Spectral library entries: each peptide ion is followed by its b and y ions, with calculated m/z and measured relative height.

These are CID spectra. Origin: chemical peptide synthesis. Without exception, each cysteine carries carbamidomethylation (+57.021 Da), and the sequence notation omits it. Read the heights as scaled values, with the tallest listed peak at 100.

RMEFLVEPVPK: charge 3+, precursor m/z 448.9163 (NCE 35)
[147.113, 3%] = y1; [220.647, 7%] = y4²⁺; [244.166, 20%] = y2; [282.634, 2%] = b4²⁺; [285.168, 8%] = y5²⁺; [334.703, 76%] = y6²⁺; [339.176, 60%] = b5²⁺; [343.234, 1%] = y3; [388.710, 100%] = b6²⁺; [391.245, 14%] = y7²⁺;
[417.191, 6%] = b3; [440.287, 87%] = y4; [453.231, 3%] = b7²⁺; [501.758, 4%] = b8²⁺; [551.292, 56%] = b9²⁺; [564.260, 76%] = b4; [569.329, 82%] = y5; [599.818, 3%] = b10²⁺; [668.398, 87%] = y6; [677.344, 97%] = b5;
[776.412, 20%] = b6; [781.482, 2%] = y7; [905.455, 5%] = b7

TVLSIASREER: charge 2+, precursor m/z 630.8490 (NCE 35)
[201.123, 8%] = b2; [304.162, 78%] = y2; [314.207, 3%] = b3; [374.191, 2%] = y6²⁺; [401.239, 3%] = b4; [430.733, 3%] = y7²⁺; [433.204, 6%] = y3; [474.249, 6%] = y8²⁺; [514.324, 2%] = b5; [530.791, 17%] = y9²⁺;
[580.325, 6%] = y10²⁺; [585.361, 2%] = b6; [589.305, 3%] = y4; [672.393, 2%] = b7; [676.337, 4%] = y5; [747.374, 7%] = y6; [828.494, 9%] = b8; [860.458, 2%] = y7; [947.490, 5%] = y8; [957.536, 100%] = b9;
[1060.575, 4%] = y9; [1086.579, 36%] = b10

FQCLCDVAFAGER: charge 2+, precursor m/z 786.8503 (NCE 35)
[276.134, 19%] = b2; [304.162, 3%] = y2; [361.183, 31%] = y3; [375.201, 2%] = y7²⁺; [432.220, 48%] = y4; [432.714, 5%] = y8²⁺; [436.165, 24%] = b3; [549.249, 19%] = b4; [579.289, 71%] = y5; [649.287, 29%] = y11²⁺;
[650.326, 87%] = y6; [709.280, 11%] = b5; [713.316, 7%] = y12²⁺; [749.394, 26%] = y7; [824.307, 15%] = b6; [864.421, 41%] = y8; [923.375, 31%] = b7; [994.412, 27%] = b8; [1024.452, 85%] = y9; [1137.536, 48%] = y10;
[1141.480, 25%] = b9; [1212.518, 26%] = b10; [1269.539, 2%] = b11; [1297.566, 100%] = y11; [1398.582, 12%] = b12

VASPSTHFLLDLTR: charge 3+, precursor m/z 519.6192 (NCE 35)
[171.113, 4%] = b2; [175.119, 1%] = y1; [258.145, 3%] = b3; [389.251, 3%] = y3; [470.748, 1%] = b9²⁺; [504.278, 7%] = y4; [507.790, 6%] = y8²⁺; [584.803, 1%] = b11²⁺; [601.830, 1%] = y10²⁺; [617.362, 3%] = y5;
[650.356, 30%] = y11²⁺; [693.872, 100%] = y12²⁺; [729.391, 16%] = y13²⁺; [730.446, 4%] = y6

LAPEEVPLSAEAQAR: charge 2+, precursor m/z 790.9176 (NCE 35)
[445.252, 1%] = y4; [540.266, 3%] = b5; [574.294, 2%] = y5; [639.335, 28%] = b6; [645.331, 3%] = y6; [698.857, 100%] = y13²⁺; [732.363, 3%] = y7; [734.376, 2%] = y14²⁺; [849.472, 1%] = b8; [936.504, 1%] = b9;
[942.500, 52%] = y9; [1007.541, 1%] = b10; [1041.569, 5%] = y10; [1136.583, 1%] = b11; [1170.611, 2%] = y11; [1396.707, 1%] = y13

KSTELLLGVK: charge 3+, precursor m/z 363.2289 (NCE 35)
[147.113, 15%] = y1; [159.095, 2%] = b3²⁺; [208.647, 22%] = y4²⁺; [216.134, 3%] = b2; [223.616, 7%] = b4²⁺; [246.181, 5%] = y2; [265.189, 18%] = y5²⁺; [280.158, 11%] = b5²⁺; [303.203, 69%] = y3; [317.182, 6%] = b3;
[321.731, 8%] = y6²⁺; [336.700, 60%] = b6²⁺; [386.252, 2%] = y7²⁺; [393.242, 100%] = b7²⁺; [416.287, 90%] = y4; [421.753, 7%] = b8²⁺; [436.776, 8%] = y8²⁺; [446.225, 26%] = b4; [471.287, 9%] = b9²⁺; [480.292, 16%] = y9²⁺;
[529.371, 25%] = y5; [559.309, 49%] = b5; [642.455, 4%] = y6; [672.393, 36%] = b6

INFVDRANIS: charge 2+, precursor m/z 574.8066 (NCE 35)
[219.134, 5%] = y2; [228.134, 14%] = b2; [333.177, 1%] = y3; [375.203, 12%] = b3; [408.722, 1%] = b7²⁺; [461.243, 2%] = y8²⁺; [465.743, 47%] = b8²⁺; [474.271, 5%] = b4; [518.265, 3%] = y9²⁺; [522.285, 100%] = b9²⁺;
[560.315, 4%] = y5; [589.298, 2%] = b5; [675.342, 18%] = y6; [745.399, 5%] = b6; [774.410, 21%] = y7; [816.436, 10%] = b7; [921.479, 34%] = y8; [930.479, 41%] = b8; [1035.522, 3%] = y9; [1043.563, 1%] = b9

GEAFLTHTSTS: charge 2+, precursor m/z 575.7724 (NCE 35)
[187.071, 13%] = b2; [207.098, 17%] = y2; [258.108, 33%] = b3; [317.146, 10%] = y6²⁺; [373.688, 3%] = y7²⁺; [378.687, 7%] = b7²⁺; [395.177, 10%] = y4; [405.177, 20%] = b4; [429.211, 90%] = b8²⁺; [447.222, 7%] = y8²⁺;
[472.727, 10%] = b9²⁺; [482.740, 53%] = y9²⁺; [518.261, 37%] = b5; [523.251, 100%] = b10²⁺; [532.236, 37%] = y5; [547.262, 47%] = y10²⁺; [619.309, 13%] = b6; [633.284, 77%] = y6; [746.368, 83%] = y7; [756.367, 30%] = b7;
[857.415, 23%] = b8; [893.436, 40%] = y8; [944.447, 67%] = b9; [964.473, 30%] = y9; [1045.495, 20%] = b10

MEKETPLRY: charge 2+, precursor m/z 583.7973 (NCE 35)
[261.090, 8%] = b2; [338.182, 4%] = y2; [389.185, 8%] = b3; [415.210, 1%] = b7²⁺; [451.266, 2%] = y3; [453.756, 100%] = y7²⁺; [493.260, 30%] = b8²⁺; [518.228, 45%] = b4; [548.319, 54%] = y4; [619.276, 14%] = b5;
[649.367, 78%] = y5; [778.409, 76%] = y6; [829.412, 2%] = b7; [906.504, 22%] = y7; [1035.547, 5%] = y8

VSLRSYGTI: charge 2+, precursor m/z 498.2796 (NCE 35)
[187.108, 22%] = b2; [233.150, 19%] = y2; [272.166, 14%] = b5²⁺; [290.171, 15%] = y3; [353.698, 1%] = b6²⁺; [405.229, 9%] = y7²⁺; [432.732, 45%] = b8²⁺; [448.745, 14%] = y8²⁺; [453.234, 7%] = y4; [456.293, 23%] = b4;
[540.266, 10%] = y5; [543.325, 14%] = b5; [696.367, 23%] = y6; [706.388, 63%] = b6; [763.410, 34%] = b7; [809.452, 49%] = y7; [864.457, 100%] = b8; [896.484, 21%] = y8

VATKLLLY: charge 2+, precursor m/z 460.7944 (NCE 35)
[171.113, 27%] = b2; [182.081, 53%] = y1; [295.165, 27%] = y2; [370.257, 13%] = b7²⁺; [375.742, 20%] = y6²⁺; [626.424, 27%] = b6; [739.508, 73%] = b7; [750.476, 100%] = y6; [821.513, 7%] = y7